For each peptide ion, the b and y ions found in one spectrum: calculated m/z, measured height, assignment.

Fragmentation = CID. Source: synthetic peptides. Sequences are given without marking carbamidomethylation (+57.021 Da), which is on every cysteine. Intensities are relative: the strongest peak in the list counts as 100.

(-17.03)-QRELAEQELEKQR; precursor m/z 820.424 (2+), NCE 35
1209.575/100.0 <b(10)>
710.347/90.0 <b(6)>
431.272/88.0 <y(3)>
673.399/88.0 <y(5)>
930.500/78.0 <y(7)>
967.448/76.0 <b(8)>
802.442/34.0 <y(6)>
1059.543/34.0 <y(8)>
1337.670/34.0 <b(11)>
1130.580/33.0 <y(9)>
733.368/28.0 <b(12)²⁺>
1080.532/28.0 <b(9)>
1372.707/28.0 <y(11)>
581.304/27.0 <b(5)>
1243.664/27.0 <y(10)>
268.140/25.0 <b(2)>
1465.728/25.0 <b(12)>
397.183/23.0 <b(3)>
560.315/21.0 <y(4)>
838.405/20.0 <b(7)>
510.267/14.0 <b(4)>
303.178/10.0 <y(2)>
565.794/9.0 <y(9)²⁺>
465.754/8.0 <y(7)²⁺>
622.336/6.0 <y(10)²⁺>
669.338/6.0 <b(11)²⁺>
686.857/5.0 <y(11)²⁺>
484.228/3.0 <b(8)²⁺>
530.275/2.0 <y(8)²⁺>
764.908/2.0 <y(12)²⁺>
355.677/1.0 <b(6)²⁺>

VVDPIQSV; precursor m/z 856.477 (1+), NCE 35
543.314/100.0 <y(5)>
652.366/77.0 <b(6)>
739.398/65.0 <b(7)>
658.341/51.0 <y(6)>
524.308/23.0 <b(5)>
333.177/8.0 <y(3)>
411.224/3.0 <b(4)>
757.409/3.0 <y(7)>
446.261/2.0 <y(4)>

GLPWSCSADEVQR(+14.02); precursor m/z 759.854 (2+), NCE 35
674.801/100.0 <y(11)²⁺>
1065.463/6.0 <y(9)>
731.368/4.0 <y(6)>
978.431/4.0 <y(8)>
660.331/3.0 <y(5)>
818.400/3.0 <y(7)>
541.277/2.0 <b(5)>
545.304/2.0 <y(4)>
416.262/1.0 <y(3)>
701.308/1.0 <b(6)>
1202.515/1.0 <b(11)>
1251.542/1.0 <y(10)>

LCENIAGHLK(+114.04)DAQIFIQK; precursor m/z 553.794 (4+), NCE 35
535.324/100.0 <y(4)>
700.362/71.0 <y(17)³⁺>
648.408/58.0 <y(5)>
647.018/54.0 <y(16)³⁺>
701.329/40.0 <b(6)>
522.256/33.0 <b(13)³⁺>
756.420/32.0 <y(12)²⁺>
791.939/30.0 <y(13)²⁺>
517.208/28.0 <b(4)>
659.380/26.0 <y(10)²⁺>
274.122/19.0 <b(2)>
782.880/18.0 <b(13)²⁺>
683.333/17.0 <b(11)²⁺>
388.255/16.0 <y(3)>
485.609/16.0 <y(11)³⁺>
424.255/14.0 <y(7)²⁺>
630.292/14.0 <b(5)>
776.466/14.0 <y(6)>
848.481/13.0 <y(14)²⁺>
528.295/12.0 <y(13)³⁺>
604.004/12.0 <y(15)³⁺>
608.974/10.0 <b(15)³⁺>
912.957/10.0 <b(15)²⁺>
479.570/9.0 <b(12)³⁺>
275.171/8.0 <y(2)>
625.819/8.0 <b(10)²⁺>
718.851/8.0 <b(12)²⁺>
455.891/7.0 <b(11)³⁺>
504.750/7.0 <b(9)²⁺>
602.838/7.0 <y(9)²⁺>
689.354/6.0 <b(17)³⁺>
727.909/6.0 <y(11)²⁺>
324.708/5.0 <y(5)²⁺>
448.208/5.0 <b(8)²⁺>
646.668/5.0 <b(16)³⁺>
839.422/5.0 <b(14)²⁺>
847.504/5.0 <y(7)>
905.502/5.0 <y(15)²⁺>
403.165/4.0 <b(3)>
962.531/4.0 <y(8)>
268.166/3.0 <y(4)²⁺>
417.549/3.0 <b(10)³⁺>
559.951/3.0 <b(14)³⁺>
565.990/3.0 <y(14)³⁺>
895.409/3.0 <b(8)>
758.350/2.0 <b(7)>
969.499/2.0 <b(16)²⁺>
1008.493/2.0 <b(9)>
439.922/1.0 <y(10)³⁺>

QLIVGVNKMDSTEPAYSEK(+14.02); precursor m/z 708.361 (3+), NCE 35
941.467/100.0 <y(17)²⁺>
835.391/99.0 <y(15)²⁺>
884.925/97.0 <y(16)²⁺>
355.234/36.0 <b(3)>
757.346/34.0 <y(13)²⁺>
540.266/26.0 <y(4)>
593.318/24.0 <b(11)²⁺>
837.399/22.0 <y(7)>
700.324/17.0 <y(12)²⁺>
806.880/17.0 <y(14)²⁺>
1025.479/15.0 <y(9)>
611.304/12.0 <y(5)>
377.203/10.0 <y(3)>
938.447/10.0 <y(8)>
1140.505/10.0 <y(10)>
636.277/8.0 <y(11)²⁺>
708.356/8.0 <y(6)>
242.150/6.0 <b(2)>
454.302/5.0 <b(4)>
549.802/5.0 <b(10)²⁺>
419.203/4.0 <y(7)²⁺>
610.392/4.0 <b(6)>
643.842/4.0 <b(12)²⁺>
1271.546/4.0 <y(11)>
1399.641/4.0 <y(12)>
290.171/3.0 <y(2)>
469.727/3.0 <y(8)²⁺>
513.243/3.0 <y(9)²⁺>
570.756/3.0 <y(10)²⁺>
724.435/3.0 <b(7)>
998.009/3.0 <y(18)²⁺>
492.289/2.0 <b(9)²⁺>
511.324/2.0 <b(5)>
792.409/2.0 <b(15)²⁺>
852.530/2.0 <b(8)>
983.571/2.0 <b(9)>
1415.720/2.0 <b(13)>
426.769/1.0 <b(8)²⁺>
917.456/1.0 <b(17)²⁺>
1098.598/1.0 <b(10)>

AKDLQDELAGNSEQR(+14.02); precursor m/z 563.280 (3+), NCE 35
492.753/100.0 <b(9)²⁺>
704.332/100.0 <y(6)>
687.336/57.0 <y(12)²⁺>
913.463/48.0 <b(8)>
521.264/46.0 <b(10)²⁺>
533.268/42.0 <y(4)>
775.369/39.0 <y(7)>
446.236/35.0 <y(3)>
686.323/35.0 <b(13)²⁺>
388.188/33.0 <y(7)²⁺>
647.311/32.0 <y(5)>
621.802/30.0 <b(12)²⁺>
984.500/29.0 <b(9)>
457.235/28.0 <b(8)²⁺>
317.193/20.0 <y(2)>
800.378/20.0 <b(7)>
352.670/18.0 <y(6)²⁺>
578.286/16.0 <b(11)²⁺>
750.352/16.0 <b(14)²⁺>
315.166/14.0 <b(3)>
444.730/14.0 <y(8)²⁺>
1041.521/13.0 <b(10)>
556.309/12.0 <b(5)>
630.794/12.0 <y(11)²⁺>
324.159/10.0 <y(5)²⁺>
428.250/7.0 <b(4)>
200.139/6.0 <b(2)>
671.336/6.0 <b(6)>
189.135/5.0 <y(1)>
509.252/5.0 <y(9)²⁺>
744.850/5.0 <y(13)²⁺>
267.138/3.0 <y(4)²⁺>
400.693/3.0 <b(7)²⁺>
336.172/2.0 <b(6)²⁺>
888.453/2.0 <y(8)>
1155.564/1.0 <b(11)>

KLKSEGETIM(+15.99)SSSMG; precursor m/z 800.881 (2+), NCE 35
763.365/100.0 <b(14)²⁺>
986.552/56.1 <b(9)>
697.845/37.9 <b(13)²⁺>
772.420/37.9 <b(7)>
1133.587/30.3 <b(10)>
736.834/21.2 <y(14)²⁺>
586.356/18.2 <b(5)>
615.211/18.2 <y(6)>
680.292/15.1 <y(13)²⁺>
654.329/13.6 <b(12)²⁺>
873.468/13.6 <b(8)>
1231.482/13.6 <y(12)>
457.313/10.6 <b(4)>
728.295/10.6 <y(7)>
1015.407/10.6 <y(10)>
1472.661/10.6 <y(14)>
610.813/9.1 <b(11)²⁺>
1359.577/9.1 <y(13)>
370.281/7.6 <b(3)>
1220.619/7.6 <b(11)>
1307.651/7.6 <b(12)>
643.377/6.1 <b(6)>
1144.450/6.1 <y(11)>
468.176/4.5 <y(5)>
567.297/4.5 <b(10)²⁺>
829.343/4.5 <y(8)>
242.186/3.0 <b(2)>
294.112/3.0 <y(3)>
381.144/3.0 <y(4)>
1394.683/3.0 <b(13)>
958.386/1.5 <y(9)>

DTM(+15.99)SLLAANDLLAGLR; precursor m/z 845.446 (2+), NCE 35
1013.574/100.0 <y(10)>
1126.658/91.0 <y(11)>
942.537/85.0 <y(9)>
871.500/72.0 <y(8)>
416.262/67.0 <y(4)>
529.346/59.0 <y(5)>
677.317/58.0 <b(6)>
1274.630/50.0 <b(12)>
748.355/49.0 <b(7)>
819.392/49.0 <b(8)>
1345.667/43.0 <b(13)>
345.224/38.0 <y(3)>
1161.546/27.0 <b(11)>
642.430/23.0 <y(6)>
757.457/22.0 <y(7)>
1515.772/15.0 <b(15)>
564.233/14.0 <b(5)>
1239.742/13.0 <y(12)>
1048.462/12.0 <b(10)>
1326.774/11.0 <y(13)>
787.932/8.0 <y(15)²⁺>
737.408/7.0 <y(14)²⁺>
663.891/6.0 <y(13)²⁺>
1402.688/5.0 <b(14)>
288.203/3.0 <y(2)>
933.435/3.0 <b(9)>
364.117/2.0 <b(3)>

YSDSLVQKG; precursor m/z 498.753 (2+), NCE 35
746.404/100.0 <y(7)>
431.261/54.3 <y(4)>
251.103/40.0 <b(2)>
793.373/37.1 <b(7)>
631.377/28.6 <y(6)>
665.314/28.6 <b(6)>
833.436/28.6 <y(8)>
417.222/22.9 <y(8)²⁺>
566.246/22.9 <b(5)>
204.134/20.0 <y(2)>
332.193/20.0 <y(3)>
453.162/20.0 <b(4)>
544.345/17.1 <y(5)>
366.130/14.3 <b(3)>
461.237/14.3 <b(8)²⁺>
316.192/2.9 <y(6)²⁺>

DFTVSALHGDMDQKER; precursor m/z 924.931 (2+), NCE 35
1115.490/100.0 <y(9)>
978.431/91.0 <y(8)>
867.417/60.0 <y(15)²⁺>
806.383/45.0 <y(6)>
560.315/38.0 <y(4)>
1289.547/34.0 <b(12)>
1228.574/32.0 <y(10)>
1386.643/26.0 <y(12)>
871.431/25.0 <b(8)>
1043.479/23.0 <b(10)>
693.825/22.0 <y(12)²⁺>
793.883/17.0 <y(14)²⁺>
1299.611/16.0 <y(11)>
558.249/12.0 <y(9)²⁺>
743.359/12.0 <y(13)²⁺>
734.372/8.0 <b(7)>
675.342/7.0 <y(5)>
1174.520/6.0 <b(11)>
621.288/5.0 <b(6)>
650.309/5.0 <y(11)²⁺>
614.791/4.0 <y(10)²⁺>
1417.605/4.0 <b(13)>
364.150/3.0 <b(3)>
432.257/3.0 <y(3)>
1545.700/3.0 <b(14)>
304.162/2.0 <y(2)>
550.251/2.0 <b(5)>
837.875/2.0 <b(15)²⁺>
928.452/2.0 <b(9)>
1485.711/2.0 <y(13)>
1674.743/2.0 <b(15)>
463.219/1.0 <b(4)>

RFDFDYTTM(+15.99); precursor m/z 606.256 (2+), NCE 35
1046.458/100.0 <b(8)>
945.410/64.0 <b(7)>
844.362/59.0 <b(6)>
267.101/40.0 <y(2)>
368.149/31.0 <y(3)>
523.733/23.0 <b(8)²⁺>
681.299/20.0 <b(5)>
531.212/18.0 <y(4)>
566.272/18.0 <b(4)>
646.239/17.0 <y(5)>
473.209/9.0 <b(7)²⁺>
419.204/7.0 <b(3)>
793.307/4.0 <y(6)>
304.177/2.0 <b(2)>
908.334/1.0 <y(7)>

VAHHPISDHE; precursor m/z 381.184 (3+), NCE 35
486.220/100.0 <y(8)²⁺>
349.161/59.0 <y(6)²⁺>
521.739/27.0 <y(9)²⁺>
487.178/23.0 <y(4)>
445.231/20.0 <b(4)>
497.746/15.0 <b(9)²⁺>
328.187/14.0 <b(6)²⁺>
417.691/11.0 <y(7)²⁺>
171.113/8.0 <b(2)>
429.217/8.0 <b(8)²⁺>
697.315/8.0 <y(6)>
143.063/6.0 <y(2)²⁺>
285.119/6.0 <y(2)>
148.060/5.0 <y(1)>
308.172/5.0 <b(3)>
400.146/4.0 <y(3)>
223.119/3.0 <b(4)²⁺>
300.635/3.0 <y(5)²⁺>
834.374/2.0 <y(7)>
371.703/1.0 <b(7)²⁺>
600.262/1.0 <y(5)>
857.426/1.0 <b(8)>

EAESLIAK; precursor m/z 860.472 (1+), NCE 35
531.350/100.0 <y(5)>
530.246/95.2 <b(5)>
643.330/77.1 <b(6)>
714.367/47.0 <b(7)>
331.234/45.8 <y(3)>
731.430/34.9 <y(7)>
660.393/31.3 <y(6)>
330.130/22.9 <b(3)>
444.318/18.1 <y(4)>
417.162/6.0 <b(4)>